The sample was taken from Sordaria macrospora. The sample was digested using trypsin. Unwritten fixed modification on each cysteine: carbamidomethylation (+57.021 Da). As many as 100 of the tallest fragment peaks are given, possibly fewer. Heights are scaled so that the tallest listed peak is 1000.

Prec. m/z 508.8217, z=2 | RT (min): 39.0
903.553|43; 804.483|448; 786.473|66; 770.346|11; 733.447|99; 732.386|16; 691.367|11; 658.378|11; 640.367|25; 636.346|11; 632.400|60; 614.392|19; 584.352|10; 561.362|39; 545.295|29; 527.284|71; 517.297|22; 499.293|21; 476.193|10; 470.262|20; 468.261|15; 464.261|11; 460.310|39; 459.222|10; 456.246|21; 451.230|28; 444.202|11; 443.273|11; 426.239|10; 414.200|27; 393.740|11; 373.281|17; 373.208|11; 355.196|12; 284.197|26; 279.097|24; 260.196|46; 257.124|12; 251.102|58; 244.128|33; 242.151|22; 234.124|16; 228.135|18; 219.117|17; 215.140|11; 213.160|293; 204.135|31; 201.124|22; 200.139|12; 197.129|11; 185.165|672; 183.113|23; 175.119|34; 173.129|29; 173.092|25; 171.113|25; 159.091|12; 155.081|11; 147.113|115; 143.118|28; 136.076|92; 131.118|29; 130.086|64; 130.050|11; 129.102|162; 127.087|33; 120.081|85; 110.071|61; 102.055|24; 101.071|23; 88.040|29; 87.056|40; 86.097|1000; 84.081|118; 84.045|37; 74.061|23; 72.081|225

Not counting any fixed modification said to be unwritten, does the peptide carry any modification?
Negative.

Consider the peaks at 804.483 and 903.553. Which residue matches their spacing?
The gap equals 99.070 and corresponds to valine (V), which has a residue mass of 99.068.

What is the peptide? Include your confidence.
  IVATATSLIK: 0.99

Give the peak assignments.
Imm-V (72.081), Imm-T (74.061), Imm-K-17 (84.081), Imm-L/I (86.097), y(1)-18 (129.102), y(1)-17 (130.086), VA-28 internal (143.118), y(1) (147.113), AT-18 internal (155.081), VA internal (171.113), AT internal (173.092), SL-28 internal (173.129), SL-18 internal (183.113), a(2) (185.165), SL internal (201.124), b(2) (213.160), ATA internal (244.128), y(2) (260.196), b(3) (284.197), ATSL internal (373.208), y(3) (373.281), y(8)-18^2 (393.740), y(9)-18^2 (443.273), y(4) (460.310), y(5) (561.362), y(6)-18 (614.392), y(6) (632.400), y(7) (733.447), y(8)-18 (786.473), y(8) (804.483), y(9) (903.553)